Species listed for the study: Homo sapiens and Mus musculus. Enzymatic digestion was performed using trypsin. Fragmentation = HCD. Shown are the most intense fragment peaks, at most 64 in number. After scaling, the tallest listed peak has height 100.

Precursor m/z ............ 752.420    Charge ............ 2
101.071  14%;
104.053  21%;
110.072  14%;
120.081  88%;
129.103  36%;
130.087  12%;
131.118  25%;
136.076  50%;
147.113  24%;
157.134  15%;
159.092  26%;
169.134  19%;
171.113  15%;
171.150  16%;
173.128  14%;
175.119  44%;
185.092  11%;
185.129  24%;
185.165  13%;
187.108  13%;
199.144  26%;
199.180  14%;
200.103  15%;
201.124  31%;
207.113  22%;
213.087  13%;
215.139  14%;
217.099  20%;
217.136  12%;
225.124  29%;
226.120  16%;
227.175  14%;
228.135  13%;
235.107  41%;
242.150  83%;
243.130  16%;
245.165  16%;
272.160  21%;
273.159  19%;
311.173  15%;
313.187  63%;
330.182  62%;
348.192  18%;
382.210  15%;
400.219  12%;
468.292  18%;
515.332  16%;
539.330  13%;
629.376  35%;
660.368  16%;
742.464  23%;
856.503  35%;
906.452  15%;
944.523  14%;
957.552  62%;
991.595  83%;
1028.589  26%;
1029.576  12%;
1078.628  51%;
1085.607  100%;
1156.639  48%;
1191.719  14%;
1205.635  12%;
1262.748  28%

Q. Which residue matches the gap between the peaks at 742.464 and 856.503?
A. Taking the difference yields 114.039, in agreement with asparagine (N), residue mass 114.043.

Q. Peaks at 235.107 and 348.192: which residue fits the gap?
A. Difference 113.085, in line with leucine or isoleucine (L/I) (residue mass 113.084).

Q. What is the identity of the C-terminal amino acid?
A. Arginine, i.e. R.

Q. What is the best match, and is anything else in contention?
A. FSLAGATNLNGGLLR (99%)

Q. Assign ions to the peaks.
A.
- F immonium, 120.081
- y1, 175.119
- AGA internal, 200.103
- a2, 207.113
- b2-H2O, 217.099
- GGL internal, 228.135
- b2, 235.107
- LAG internal, 242.150
- SLA internal, 272.160
- LAGA internal, 313.187
- b3-H2O, 330.182
- b3, 348.192
- ATNL internal, 400.219
- y5, 515.332
- y6, 629.376
- y7, 742.464
- y8, 856.503
- y9, 957.552
- y10, 1028.589
- y11, 1085.607
- y12, 1156.639

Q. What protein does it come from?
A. Inter-alpha-trypsin inhibitor heavy chain H1 (Itih1, Q61702, Mus musculus), residues 359 to 373.

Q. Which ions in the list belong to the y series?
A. y1, y5, y6, y7, y8, y9, y10, y11 and y12.

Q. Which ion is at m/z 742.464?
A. That peak, m/z 742.464, is y7: the last 7 residues (LNGGLLR), charge 1+.